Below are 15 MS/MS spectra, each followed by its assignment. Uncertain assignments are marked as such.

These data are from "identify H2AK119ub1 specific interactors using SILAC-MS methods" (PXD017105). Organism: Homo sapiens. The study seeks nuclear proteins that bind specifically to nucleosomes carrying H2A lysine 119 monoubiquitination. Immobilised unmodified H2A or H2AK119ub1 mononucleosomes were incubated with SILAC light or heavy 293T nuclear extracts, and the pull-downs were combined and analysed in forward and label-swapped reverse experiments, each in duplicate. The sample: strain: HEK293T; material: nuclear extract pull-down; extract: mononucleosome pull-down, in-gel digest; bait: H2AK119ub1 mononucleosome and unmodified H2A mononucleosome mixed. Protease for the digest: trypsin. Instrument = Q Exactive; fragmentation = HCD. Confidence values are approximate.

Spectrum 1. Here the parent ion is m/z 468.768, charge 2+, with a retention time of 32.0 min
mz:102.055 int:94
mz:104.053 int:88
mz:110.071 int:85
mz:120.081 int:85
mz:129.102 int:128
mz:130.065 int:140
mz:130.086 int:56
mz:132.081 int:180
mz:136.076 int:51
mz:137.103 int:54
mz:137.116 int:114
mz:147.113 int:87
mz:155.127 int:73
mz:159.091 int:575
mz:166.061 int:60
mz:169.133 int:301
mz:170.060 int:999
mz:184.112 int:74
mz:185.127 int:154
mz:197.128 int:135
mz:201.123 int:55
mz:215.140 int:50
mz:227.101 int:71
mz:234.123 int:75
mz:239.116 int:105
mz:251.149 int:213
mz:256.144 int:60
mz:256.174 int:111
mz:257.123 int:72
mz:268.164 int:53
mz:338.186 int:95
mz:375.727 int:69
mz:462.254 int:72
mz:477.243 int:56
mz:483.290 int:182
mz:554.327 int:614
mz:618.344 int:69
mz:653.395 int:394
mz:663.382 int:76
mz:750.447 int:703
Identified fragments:
- 185.127: y_1+ +R[Label:13C(6)15N(4)]
- 483.290: y_4+ +GQI
- 554.327: y_5+ +A
- 653.395: y_6+ +V
- 750.447: y_7+ +P
- 375.727: y_7++
- 256.144: a_2+
- 169.133: int. PV-CO
- 197.128: int. PV
- 257.123: int. AGQ
- 268.164: int. PVA
- 159.091: W immonium
Putative peptide: WPVAGQIR[Label:13C(6)15N(4)]
Certainty: 99%
Formula: C37[13C]6H67N9[15N]4O10; Theoretical neutral mass: 935.5217 Da; Explained intensity: 49%; Backbone bonds with an ion: 5 of 7; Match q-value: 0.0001; Species: Homo sapiens

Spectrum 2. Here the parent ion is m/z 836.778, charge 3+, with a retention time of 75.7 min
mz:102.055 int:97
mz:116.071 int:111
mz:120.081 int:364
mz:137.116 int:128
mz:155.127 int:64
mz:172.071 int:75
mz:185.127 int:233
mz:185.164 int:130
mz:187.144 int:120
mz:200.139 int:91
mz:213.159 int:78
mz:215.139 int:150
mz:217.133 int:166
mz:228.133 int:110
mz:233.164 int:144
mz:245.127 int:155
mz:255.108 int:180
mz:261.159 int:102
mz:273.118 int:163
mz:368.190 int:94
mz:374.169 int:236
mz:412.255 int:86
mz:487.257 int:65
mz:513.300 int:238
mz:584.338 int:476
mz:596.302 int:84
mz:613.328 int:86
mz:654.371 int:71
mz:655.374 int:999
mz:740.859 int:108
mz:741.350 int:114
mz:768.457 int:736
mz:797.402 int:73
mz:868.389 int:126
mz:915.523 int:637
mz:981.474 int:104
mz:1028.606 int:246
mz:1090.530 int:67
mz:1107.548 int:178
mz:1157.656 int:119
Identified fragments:
- 185.127: y_1+ +R[Label:13C(6)15N(4)]
- 412.255: y_3+ +NI
- 513.300: y_4+ +T
- 584.338: y_5+ +A
- 655.374: y_6+ +A
- 768.457: y_7+ +I
- 915.523: y_8+ +F
- 1028.606: y_9+ +L
- 1157.656: y_10+ +E
- 172.071: b_2+ +NG
- 273.118: b_3+ +T
- 613.328: b_6+ +LNI
- 1107.548: b_10+
- 740.859: b_13++ +PFE
- 797.402: b_14++ +L
- 255.108: b_3-H2O+
- 368.190: b_4-H2O+
- 596.302: b_6-NH3+
- 1090.530: b_10-NH3+
- 187.144: int. TL-CO
- 200.139: int. LN-CO
- 215.139: int. TL
- 217.133: int. PF-CO
- 228.133: int. LN
- 233.164: int. LF-CO
- 245.127: int. PF
- 261.159: int. LF
- 374.169: int. PFE
- 487.257: int. PFEL
- 102.055: E immonium
- 120.081: F immonium
Putative peptide: NGTLNIK[Label:13C(6)15N(2)]QDDPFELFIAATNIR[Label:13C(6)15N(4)]
Certainty: 99%
Formula: C99[13C]12H176N24[15N]6O35; Theoretical neutral mass: 2507.3139 Da; Explained intensity: 88%; Backbone bonds with an ion: 13 of 21; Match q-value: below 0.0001; Species: Homo sapiens

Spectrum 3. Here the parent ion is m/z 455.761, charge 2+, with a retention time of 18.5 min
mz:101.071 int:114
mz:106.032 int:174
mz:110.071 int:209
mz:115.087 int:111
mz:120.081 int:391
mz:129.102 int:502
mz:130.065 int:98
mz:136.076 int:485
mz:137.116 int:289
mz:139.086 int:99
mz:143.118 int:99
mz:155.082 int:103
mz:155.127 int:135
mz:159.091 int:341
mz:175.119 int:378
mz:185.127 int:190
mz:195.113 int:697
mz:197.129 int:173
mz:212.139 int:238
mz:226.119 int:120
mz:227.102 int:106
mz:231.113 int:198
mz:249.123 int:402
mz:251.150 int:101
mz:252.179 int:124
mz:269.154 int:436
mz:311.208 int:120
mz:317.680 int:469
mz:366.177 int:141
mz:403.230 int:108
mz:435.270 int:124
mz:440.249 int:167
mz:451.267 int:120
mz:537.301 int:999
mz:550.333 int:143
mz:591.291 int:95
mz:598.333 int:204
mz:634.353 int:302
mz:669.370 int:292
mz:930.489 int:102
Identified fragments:
- 185.127: y_1+ +R[Label:13C(6)15N(4)]
- 435.270: y_3+ +HL
- 598.333: y_4+ +Y
- 669.370: y_5+ +A
- 101.071: a_2+
- 110.071: H immonium
- 136.076: Y immonium
Putative peptide: AGLAYHLR[Label:13C(6)15N(4)]
Certainty: 75%

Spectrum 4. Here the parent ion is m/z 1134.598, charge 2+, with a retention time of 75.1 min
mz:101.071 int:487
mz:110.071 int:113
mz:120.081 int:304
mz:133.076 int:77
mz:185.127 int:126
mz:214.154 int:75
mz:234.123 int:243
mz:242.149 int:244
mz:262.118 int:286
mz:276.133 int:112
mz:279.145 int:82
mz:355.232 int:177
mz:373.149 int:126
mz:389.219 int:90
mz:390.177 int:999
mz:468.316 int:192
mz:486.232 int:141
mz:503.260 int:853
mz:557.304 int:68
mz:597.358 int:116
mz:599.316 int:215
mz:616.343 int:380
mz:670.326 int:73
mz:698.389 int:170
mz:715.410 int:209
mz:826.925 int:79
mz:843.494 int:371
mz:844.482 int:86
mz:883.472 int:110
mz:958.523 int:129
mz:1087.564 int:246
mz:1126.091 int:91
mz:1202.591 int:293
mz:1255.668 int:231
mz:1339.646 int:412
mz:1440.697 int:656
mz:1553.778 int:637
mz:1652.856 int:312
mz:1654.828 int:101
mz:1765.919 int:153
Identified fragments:
- 185.127: y_1+ +R[Label:13C(6)15N(4)]
- 242.149: y_2+ +G
- 355.232: y_3+ +L
- 468.316: y_4+ +L
- 597.358: y_5+ +E
- 843.494: y_7+ +FV
- 958.523: y_8+ +D
- 1087.564: y_9+ +E
- 1202.591: y_10+ +D
- 1339.646: y_11+ +H
- 670.326: y_11++
- 1440.697: y_12+ +T
- 1553.778: y_13+ +I
- 1652.856: y_14+ +V
- 826.925: y_14++
- 1765.919: y_15+ +L
- 883.472: y_15++
- 262.118: b_2+ +NF
- 390.177: b_3+ +Q
- 503.260: b_4+ +L
- 616.343: b_5+ +L
- 715.410: b_6+ +V
- 373.149: b_3-NH3+
- 486.232: b_4-NH3+
- 599.316: b_5-NH3+
- 698.389: b_6-NH3+
- 234.123: a_2+
- 1126.091: prec-NH3++
- 276.133: int. FQ
- 389.219: int. FQL
- 101.071: Q immonium
- 110.071: H immonium
- 120.081: F immonium
Putative peptide: NFQLLVITHDEDFVELLGR[Label:13C(6)15N(4)]
Certainty: 99%
Formula: C97[13C]6H160N22[15N]4O31; Theoretical neutral mass: 2267.1826 Da; Explained intensity: 93%; Backbone bonds with an ion: 16 of 18; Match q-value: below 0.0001; Species: Homo sapiens

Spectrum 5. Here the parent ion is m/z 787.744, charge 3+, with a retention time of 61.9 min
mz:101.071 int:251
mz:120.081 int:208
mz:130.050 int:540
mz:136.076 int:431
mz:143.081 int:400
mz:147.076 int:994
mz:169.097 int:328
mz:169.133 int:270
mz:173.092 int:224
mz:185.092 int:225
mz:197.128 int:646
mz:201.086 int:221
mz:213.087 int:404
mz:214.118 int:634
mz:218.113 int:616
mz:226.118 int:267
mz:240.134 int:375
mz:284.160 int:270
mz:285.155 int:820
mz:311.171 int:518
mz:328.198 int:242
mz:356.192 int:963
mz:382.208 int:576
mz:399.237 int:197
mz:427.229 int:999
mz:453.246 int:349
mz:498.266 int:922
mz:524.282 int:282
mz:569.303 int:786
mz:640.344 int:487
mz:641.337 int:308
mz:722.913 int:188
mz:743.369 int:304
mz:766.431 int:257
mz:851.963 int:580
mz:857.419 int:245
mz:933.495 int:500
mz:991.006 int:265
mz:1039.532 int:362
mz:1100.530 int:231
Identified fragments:
- 722.913: y_13++
- 766.431: y_14++ +S
- 851.963: y_16++ +GN
- 933.495: y_17++ +Y
- 991.006: y_18++ +D
- 1039.532: y_19++ +P
- 197.128: b_2+ +[Delta:H(2)C(2)]-LG
- 284.160: b_3+ +S
- 169.133: a_2+
- 136.076: Y immonium
Putative peptide: [Delta:H(2)C(2)]-LGSPDYGNSALLSLPGYRPTTR
Certainty: 35%

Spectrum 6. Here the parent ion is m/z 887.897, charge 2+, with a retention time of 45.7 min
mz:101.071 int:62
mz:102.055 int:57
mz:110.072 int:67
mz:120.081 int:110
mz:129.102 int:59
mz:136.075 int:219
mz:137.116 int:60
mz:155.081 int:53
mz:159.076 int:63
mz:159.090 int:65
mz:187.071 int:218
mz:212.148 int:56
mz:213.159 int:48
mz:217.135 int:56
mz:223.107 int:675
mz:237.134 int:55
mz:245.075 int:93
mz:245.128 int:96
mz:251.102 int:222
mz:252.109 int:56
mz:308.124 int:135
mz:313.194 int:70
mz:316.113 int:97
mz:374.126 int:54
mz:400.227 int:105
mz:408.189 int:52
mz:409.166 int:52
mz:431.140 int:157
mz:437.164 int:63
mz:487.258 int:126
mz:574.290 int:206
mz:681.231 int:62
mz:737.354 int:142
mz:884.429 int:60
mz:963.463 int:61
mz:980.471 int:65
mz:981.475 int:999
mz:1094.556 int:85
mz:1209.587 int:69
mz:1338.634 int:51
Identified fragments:
- 212.148: y_2+ +GK[Label:13C(6)15N(2)]
- 313.194: y_3+ +T
- 400.227: y_4+ +S
- 487.258: y_5+ +S
- 574.290: y_6+ +S
- 737.354: y_7+ +Y
- 884.429: y_8+ +F
- 981.475: y_9+ +P
- 1094.556: y_10+ +I
- 1209.587: y_11+ +D
- 1338.634: y_12+ +E
- 251.102: b_2+ +SY
- 308.124: b_3+ +G
- 437.164: b_4+ +E
- 681.231: b_6+ +ED
- 137.116: y_1-H2O+
- 963.463: y_9-H2O+
- 223.107: a_2+
- 159.076: int. TG
- 187.071: int. GE
- 217.135: int. PF-CO
- 245.075: int. ED
- 245.128: int. PF
- 316.113: int. GEE
- 408.189: int. PFY
- 431.140: int. GEED
- 102.055: E immonium
- 120.081: F immonium
- 136.075: Y immonium
Putative peptide: SYGEEDIPFYSSSTGK[Label:13C(6)15N(2)]
Certainty: 99%
Formula: C72[13C]6H111N15[15N]2O30; Theoretical neutral mass: 1773.7825 Da; Explained intensity: 88%; Backbone bonds with an ion: 13 of 15; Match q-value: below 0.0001; Species: Homo sapiens

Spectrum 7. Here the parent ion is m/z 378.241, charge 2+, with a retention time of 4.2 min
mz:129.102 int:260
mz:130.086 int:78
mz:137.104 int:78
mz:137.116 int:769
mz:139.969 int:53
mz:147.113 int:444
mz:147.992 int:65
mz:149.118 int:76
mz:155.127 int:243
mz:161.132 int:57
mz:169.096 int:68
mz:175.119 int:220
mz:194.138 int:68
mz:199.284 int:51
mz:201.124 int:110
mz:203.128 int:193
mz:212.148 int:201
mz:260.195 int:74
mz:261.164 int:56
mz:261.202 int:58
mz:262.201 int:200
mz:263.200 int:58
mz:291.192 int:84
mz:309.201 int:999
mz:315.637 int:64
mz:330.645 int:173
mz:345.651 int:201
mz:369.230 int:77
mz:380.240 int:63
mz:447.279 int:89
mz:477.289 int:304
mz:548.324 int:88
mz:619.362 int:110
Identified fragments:
- 155.127: y_1+ +K[Label:13C(6)15N(2)]
- 212.148: y_2+ +G
- 309.201: y_3+ +P
- 380.240: y_4+ +A
- 477.289: y_5+ +P
- 548.324: y_6+ +A
- 619.362: y_7+ +A
- 447.279: b_5+
- 137.116: y_1-H2O+
- 194.138: y_2-H2O+
- 291.192: y_3-H2O+
- 369.230: prec-H2O++
Putative peptide: K[Label:13C(6)15N(2)]AAPAPGK[Label:13C(6)15N(2)]
Certainty: 99%
Formula: C21[13C]12H58N6[15N]4O9; Theoretical neutral mass: 754.4672 Da; Explained intensity: 54%; Backbone bonds with an ion: 7 of 7; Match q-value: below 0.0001; Species: Homo sapiens

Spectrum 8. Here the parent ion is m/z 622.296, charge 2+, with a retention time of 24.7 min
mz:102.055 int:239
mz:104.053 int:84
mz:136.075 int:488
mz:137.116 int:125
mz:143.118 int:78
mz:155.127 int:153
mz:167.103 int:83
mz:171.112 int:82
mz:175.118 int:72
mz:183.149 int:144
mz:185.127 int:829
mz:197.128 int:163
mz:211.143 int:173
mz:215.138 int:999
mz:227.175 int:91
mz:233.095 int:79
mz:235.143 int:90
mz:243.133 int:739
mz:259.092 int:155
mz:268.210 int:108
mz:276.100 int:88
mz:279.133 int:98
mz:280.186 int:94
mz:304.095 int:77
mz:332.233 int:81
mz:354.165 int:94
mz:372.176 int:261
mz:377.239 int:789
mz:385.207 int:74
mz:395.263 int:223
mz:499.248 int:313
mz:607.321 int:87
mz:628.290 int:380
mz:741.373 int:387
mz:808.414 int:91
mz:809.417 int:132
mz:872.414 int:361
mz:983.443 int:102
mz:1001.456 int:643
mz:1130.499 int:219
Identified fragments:
- 185.127: y_1+ +R[Label:13C(6)15N(4)]
- 385.207: y_3+ +AE
- 499.248: y_4+ +N
- 628.290: y_5+ +E
- 741.373: y_6+ +L
- 872.414: y_7+ +M
- 1001.456: y_8+ +E
- 1130.499: y_9+ +E
- 243.133: b_2+ +IE
- 372.176: b_3+ +E
- 983.443: y_8-H2O+
- 354.165: b_3-H2O+
- 215.138: a_2+
- 259.092: int. EE
- 102.055: E immonium
- 104.053: M immonium
Putative peptide: IEEMLENAER[Label:13C(6)15N(4)]
Certainty: 99%
Formula: C44[13C]6H84N10[15N]4O20S; Theoretical neutral mass: 1242.5790 Da; Explained intensity: 61%; Backbone bonds with an ion: 8 of 9; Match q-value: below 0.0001; Species: Homo sapiens

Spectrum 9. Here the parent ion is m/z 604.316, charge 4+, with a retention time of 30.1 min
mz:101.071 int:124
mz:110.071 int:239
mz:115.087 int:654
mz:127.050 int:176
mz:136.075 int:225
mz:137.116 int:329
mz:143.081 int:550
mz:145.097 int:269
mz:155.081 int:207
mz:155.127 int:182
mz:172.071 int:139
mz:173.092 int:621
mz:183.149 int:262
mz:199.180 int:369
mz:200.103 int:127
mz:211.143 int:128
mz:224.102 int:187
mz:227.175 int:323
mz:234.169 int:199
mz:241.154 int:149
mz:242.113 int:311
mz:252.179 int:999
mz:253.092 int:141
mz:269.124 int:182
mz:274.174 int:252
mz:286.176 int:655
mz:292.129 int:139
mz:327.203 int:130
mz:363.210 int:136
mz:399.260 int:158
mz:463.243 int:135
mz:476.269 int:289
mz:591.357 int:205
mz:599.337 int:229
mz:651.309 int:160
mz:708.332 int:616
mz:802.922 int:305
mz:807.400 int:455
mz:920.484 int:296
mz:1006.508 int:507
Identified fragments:
- 155.127: y_1+ +K[Label:13C(6)15N(2)]
- 252.179: y_2+ +P
- 591.357: y_5+ +PLE
- 1006.508: y_9+
- 802.922: y_14++
- 143.081: b_2+ +AA
- 200.103: b_3+ +G
- 137.116: y_1-H2O+
- 234.169: y_2-H2O+
- 363.210: y_3-H2O+
- 651.309: b_8-NH3+
- 115.087: a_2+
- 224.102: int. PGS-H2O
- 242.113: int. PGS
- 269.124: int. GNP
- 599.337: int. PIDHK[Label:13C(6)15N(2)]
- 110.071: H immonium
Putative peptide: AAGNPGSLAAPIDHK[Label:13C(6)15N(2)]PC[Carbamidomethyl]SAPLEPK[Label:13C(6)15N(2)]
Certainty: 90%
Formula: C92[13C]12H168N26[15N]4O33S; Theoretical neutral mass: 2413.2395 Da; Explained intensity: 47%; Backbone bonds with an ion: 7 of 23; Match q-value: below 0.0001; Species: Homo sapiens

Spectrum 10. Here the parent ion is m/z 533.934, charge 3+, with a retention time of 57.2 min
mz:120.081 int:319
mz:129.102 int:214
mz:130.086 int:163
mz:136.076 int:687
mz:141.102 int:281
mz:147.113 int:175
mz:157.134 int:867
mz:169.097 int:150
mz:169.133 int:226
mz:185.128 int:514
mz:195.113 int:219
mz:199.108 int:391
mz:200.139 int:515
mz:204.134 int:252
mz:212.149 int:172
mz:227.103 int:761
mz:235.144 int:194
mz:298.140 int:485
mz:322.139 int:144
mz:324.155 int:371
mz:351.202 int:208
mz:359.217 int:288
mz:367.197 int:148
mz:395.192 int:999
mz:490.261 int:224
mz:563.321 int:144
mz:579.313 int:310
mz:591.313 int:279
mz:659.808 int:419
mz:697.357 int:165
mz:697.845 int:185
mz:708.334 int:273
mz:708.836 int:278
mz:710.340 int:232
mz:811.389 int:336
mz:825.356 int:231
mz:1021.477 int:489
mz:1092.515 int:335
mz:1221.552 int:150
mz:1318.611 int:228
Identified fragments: none
Putative peptide: no confident match

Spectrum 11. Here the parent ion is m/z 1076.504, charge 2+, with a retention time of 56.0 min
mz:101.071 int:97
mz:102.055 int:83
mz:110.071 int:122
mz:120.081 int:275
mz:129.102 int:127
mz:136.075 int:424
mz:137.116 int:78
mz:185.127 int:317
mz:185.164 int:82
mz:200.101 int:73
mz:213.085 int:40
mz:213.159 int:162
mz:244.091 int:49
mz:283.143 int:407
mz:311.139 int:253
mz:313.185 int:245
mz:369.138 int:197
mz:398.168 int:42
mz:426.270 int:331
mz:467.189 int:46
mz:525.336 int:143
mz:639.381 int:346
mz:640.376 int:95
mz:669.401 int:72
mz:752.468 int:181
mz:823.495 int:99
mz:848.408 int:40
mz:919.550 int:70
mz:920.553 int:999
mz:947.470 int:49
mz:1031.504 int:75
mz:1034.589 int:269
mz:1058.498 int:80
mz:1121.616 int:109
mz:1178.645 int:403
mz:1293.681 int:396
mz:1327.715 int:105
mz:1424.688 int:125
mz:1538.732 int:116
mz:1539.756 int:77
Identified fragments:
- 185.127: y_1+ +R[Label:13C(6)15N(4)]
- 313.185: y_2+ +Q
- 426.270: y_3+ +L
- 525.336: y_4+ +V
- 639.381: y_5+ +N
- 752.468: y_6+ +L
- 823.495: y_7+ +A
- 920.553: y_8+ +P
- 1034.589: y_9+ +N
- 1121.616: y_10+ +S
- 1178.645: y_11+ +G
- 1293.681: y_12+ +D
- 311.139: b_2+ +YF
- 398.168: b_3+ +S
- 467.189: b_4-H2O+
- 283.143: a_2+
- 185.164: int. VL-CO
- 213.159: int. VL
- 244.091: int. EN
- 101.071: Q immonium
- 102.055: E immonium
- 120.081: F immonium
- 136.075: Y immonium
Putative peptide: YFSSENMDGSNPALNVLQR[Label:13C(6)15N(4)]
Certainty: 99%
Formula: C85[13C]6H140N22[15N]4O32S; Theoretical neutral mass: 2150.9930 Da; Explained intensity: 79%; Backbone bonds with an ion: 14 of 18; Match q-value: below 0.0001; Species: Homo sapiens

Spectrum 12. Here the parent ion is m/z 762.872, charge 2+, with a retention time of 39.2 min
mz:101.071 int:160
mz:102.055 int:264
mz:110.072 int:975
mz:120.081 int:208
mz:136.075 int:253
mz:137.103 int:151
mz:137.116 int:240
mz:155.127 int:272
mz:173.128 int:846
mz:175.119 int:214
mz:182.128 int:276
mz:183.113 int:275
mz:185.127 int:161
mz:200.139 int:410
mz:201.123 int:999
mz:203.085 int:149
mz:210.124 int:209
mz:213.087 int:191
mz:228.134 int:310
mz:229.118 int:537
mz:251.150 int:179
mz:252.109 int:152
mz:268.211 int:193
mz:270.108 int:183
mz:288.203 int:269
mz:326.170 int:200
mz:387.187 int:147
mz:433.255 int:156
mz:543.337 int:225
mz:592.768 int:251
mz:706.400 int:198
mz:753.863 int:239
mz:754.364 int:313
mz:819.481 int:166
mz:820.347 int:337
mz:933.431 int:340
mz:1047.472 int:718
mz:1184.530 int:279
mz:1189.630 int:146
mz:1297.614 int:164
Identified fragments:
- 185.127: y_1+ +R[Label:13C(6)15N(4)]
- 820.347: y_6+
- 933.431: y_7+ +L
- 1047.472: y_8+ +N
- 1184.530: y_9+ +H
- 592.768: y_9++
- 1297.614: y_10+ +L
- 228.134: b_2+ +QV
- 210.124: b_2-H2O+
- 101.071: a_1+
- 200.139: a_2+
- 753.863: prec-H2O++
- 754.364: prec-NH3++
- 173.128: int. LS-CO
- 183.113: int. LS-H2O
- 201.123: int. LS
- 251.150: int. LH
- 252.109: int. HN
- 110.072: H immonium
Putative peptide: QVLHNLSMWC[Carbamidomethyl]AR[Label:13C(6)15N(4)]
Certainty: 99%
Formula: C59[13C]6H103N17[15N]4O17S2; Theoretical neutral mass: 1523.7365 Da; Explained intensity: 61%; Backbone bonds with an ion: 6 of 11; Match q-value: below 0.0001; Species: Homo sapiens

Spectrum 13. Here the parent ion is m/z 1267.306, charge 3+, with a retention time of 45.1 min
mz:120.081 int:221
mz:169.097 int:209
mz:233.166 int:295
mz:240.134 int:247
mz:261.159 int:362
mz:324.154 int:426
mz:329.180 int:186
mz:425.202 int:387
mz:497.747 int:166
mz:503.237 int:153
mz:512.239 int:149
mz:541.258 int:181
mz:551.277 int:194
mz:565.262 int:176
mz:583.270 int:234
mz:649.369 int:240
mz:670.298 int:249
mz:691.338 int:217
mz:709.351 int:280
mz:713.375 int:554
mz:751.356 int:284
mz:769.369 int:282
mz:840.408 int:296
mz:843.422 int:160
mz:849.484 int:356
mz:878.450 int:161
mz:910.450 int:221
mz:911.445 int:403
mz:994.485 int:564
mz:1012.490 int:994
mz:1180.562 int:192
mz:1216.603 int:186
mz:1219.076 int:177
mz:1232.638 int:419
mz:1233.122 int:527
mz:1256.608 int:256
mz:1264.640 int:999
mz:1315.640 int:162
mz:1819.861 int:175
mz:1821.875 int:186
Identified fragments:
- 503.237: y_4+
- 713.375: y_6+ +PL
- 849.484: y_7+ +K[Label:13C(6)15N(2)]
- 910.450: y_18++
- 1264.640: y_26++
- 261.159: b_2+ +IF
- 843.422: b_8+
- 1232.638: y_26-CH4SO++
- 233.166: a_2+
- 240.134: int. APA
- 324.154: int. PPE
- 329.180: int. ASVA
- 425.202: int. PPET
- 541.258: int. PPSTAS
- 551.277: int. PPPSTA
- 583.270: int. PPETSA
- 120.081: F immonium
Putative peptide: IFPPETSASVAATPPPSTASAPAAVNSSASADK[Label:13C(6)15N(2)]PLSNM[Oxidation]K[Label:13C(6)15N(2)]
Certainty: 60%

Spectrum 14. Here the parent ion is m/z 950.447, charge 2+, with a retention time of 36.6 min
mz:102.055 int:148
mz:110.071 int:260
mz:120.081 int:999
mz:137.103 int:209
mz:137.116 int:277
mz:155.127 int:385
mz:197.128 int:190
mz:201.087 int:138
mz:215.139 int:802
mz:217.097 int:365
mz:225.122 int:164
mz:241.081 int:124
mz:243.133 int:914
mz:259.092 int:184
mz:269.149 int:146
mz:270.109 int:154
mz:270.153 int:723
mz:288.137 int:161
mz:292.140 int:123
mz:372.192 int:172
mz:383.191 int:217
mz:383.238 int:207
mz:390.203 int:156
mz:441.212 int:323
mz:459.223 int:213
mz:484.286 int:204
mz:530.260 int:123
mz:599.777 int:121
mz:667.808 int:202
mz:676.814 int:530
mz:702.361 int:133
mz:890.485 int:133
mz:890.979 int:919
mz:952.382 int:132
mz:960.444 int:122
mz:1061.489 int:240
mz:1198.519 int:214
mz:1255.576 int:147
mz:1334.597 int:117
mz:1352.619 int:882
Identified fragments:
- 155.127: y_1+ +K[Label:13C(6)15N(2)]
- 270.153: y_2+ +D
- 383.238: y_3+ +I
- 484.286: y_4+ +T
- 702.361: y_6+ +SM
- 960.444: y_8+ +EE
- 1061.489: y_9+ +T
- 1255.576: y_11+ +GH
- 1352.619: y_12+ +P
- 676.814: y_12++
- 243.133: b_2+ +EL
- 390.203: b_3+ +F
- 1198.519: b_11+
- 599.777: b_11++
- 137.116: y_1-H2O+
- 1334.597: y_12-H2O+
- 667.808: y_12-H2O++
- 225.122: b_2-H2O+
- 372.192: b_3-H2O+
- 459.223: b_4-H2O+
- 530.260: b_5-H2O+
- 102.055: a_1+
- 215.139: a_2+
- 241.081: int. EE-H2O
- 259.092: int. EE
- 292.140: int. PGH
- 110.071: H immonium
- 120.081: F immonium
Putative peptide: ELFSAPGHTEESMTIDK[Label:13C(6)15N(2)]
Certainty: 99%
Formula: C75[13C]6H126N18[15N]2O30S; Theoretical neutral mass: 1898.8811 Da; Explained intensity: 74%; Backbone bonds with an ion: 11 of 16; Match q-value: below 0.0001; Species: Homo sapiens

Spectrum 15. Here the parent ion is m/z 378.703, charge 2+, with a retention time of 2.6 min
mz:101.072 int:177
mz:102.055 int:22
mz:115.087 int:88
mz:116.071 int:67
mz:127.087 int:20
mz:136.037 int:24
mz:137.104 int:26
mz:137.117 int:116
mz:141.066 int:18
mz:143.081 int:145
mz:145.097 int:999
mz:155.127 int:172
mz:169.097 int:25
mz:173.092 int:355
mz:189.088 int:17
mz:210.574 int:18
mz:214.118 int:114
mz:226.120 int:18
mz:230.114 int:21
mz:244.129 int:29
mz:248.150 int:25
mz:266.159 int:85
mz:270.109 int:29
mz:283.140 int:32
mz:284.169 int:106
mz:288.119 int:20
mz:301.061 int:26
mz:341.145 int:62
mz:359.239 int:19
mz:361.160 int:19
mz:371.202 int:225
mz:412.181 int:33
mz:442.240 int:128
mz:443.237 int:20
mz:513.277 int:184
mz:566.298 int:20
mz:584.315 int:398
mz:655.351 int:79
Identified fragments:
- 155.127: y_1+ +K[Label:13C(6)15N(2)]
- 284.169: y_2+ +E
- 371.202: y_3+ +S
- 442.240: y_4+ +A
- 513.277: y_5+ +A
- 584.315: y_6+ +A
- 655.351: y_7+ +A
- 173.092: b_2+ +TA
- 244.129: b_3+ +A
- 137.117: y_1-H2O+
- 266.159: y_2-H2O+
- 566.298: y_6-H2O+
- 226.120: b_3-H2O+
- 145.097: a_2+
- 115.087: int. AA-CO
- 143.081: int. AA
- 214.118: int. AAA
- 230.114: int. AAS
- 270.109: int. ASE-H2O
- 288.119: int. ASE
- 102.055: E immonium
Putative peptide: TAAAASEK[Label:13C(6)15N(2)]
Certainty: 99%
Formula: C24[13C]6H53N7[15N]2O13; Theoretical neutral mass: 755.3905 Da; Explained intensity: 84%; Backbone bonds with an ion: 7 of 7; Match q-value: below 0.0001; Species: Homo sapiens